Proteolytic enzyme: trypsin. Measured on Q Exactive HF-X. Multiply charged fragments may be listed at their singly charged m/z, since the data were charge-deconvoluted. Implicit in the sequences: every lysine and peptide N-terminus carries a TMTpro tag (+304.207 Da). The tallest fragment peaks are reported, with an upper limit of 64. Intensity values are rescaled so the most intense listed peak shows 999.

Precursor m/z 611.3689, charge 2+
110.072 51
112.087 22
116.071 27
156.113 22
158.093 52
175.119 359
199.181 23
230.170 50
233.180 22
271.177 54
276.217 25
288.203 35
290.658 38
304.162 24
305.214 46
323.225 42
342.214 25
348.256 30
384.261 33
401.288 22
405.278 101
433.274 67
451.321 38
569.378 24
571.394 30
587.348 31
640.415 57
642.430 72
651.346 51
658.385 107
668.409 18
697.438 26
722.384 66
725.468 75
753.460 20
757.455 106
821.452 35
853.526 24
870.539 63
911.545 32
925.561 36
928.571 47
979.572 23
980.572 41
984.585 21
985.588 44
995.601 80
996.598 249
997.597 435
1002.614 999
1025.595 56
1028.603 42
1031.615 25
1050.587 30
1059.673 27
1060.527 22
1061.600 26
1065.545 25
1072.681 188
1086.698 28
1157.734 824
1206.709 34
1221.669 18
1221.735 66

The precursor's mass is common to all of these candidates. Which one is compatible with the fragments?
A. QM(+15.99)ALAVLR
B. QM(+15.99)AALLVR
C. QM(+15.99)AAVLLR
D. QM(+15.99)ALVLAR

C, i.e. QM(+15.99)AAVLLR. b and y ion matches: 6 for A, 6 for B, 9 for C and 5 for D.

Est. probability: 0.99
Peaks accounted for: 112.087 -> immonium R-NH3 | 158.093 -> y1-NH3 | 175.119 -> y1 | 271.177 -> y2-NH3 | 288.203 -> y2 | 305.214 -> intact tag | 384.261 -> y3-NH3 | 401.288 -> y3 | 405.278 -> a1 | 433.274 -> b1 | 571.394 -> y5 | 587.348 -> b3-CH4SO | 642.430 -> y6 | 651.346 -> b3 | 658.385 -> b4-CH4SO | 722.384 -> b4 | 725.468 -> y7-CH4SO | 757.455 -> b5-CH4SO | 821.452 -> b5 | 870.539 -> b6-CH4SO | 1221.735 -> prec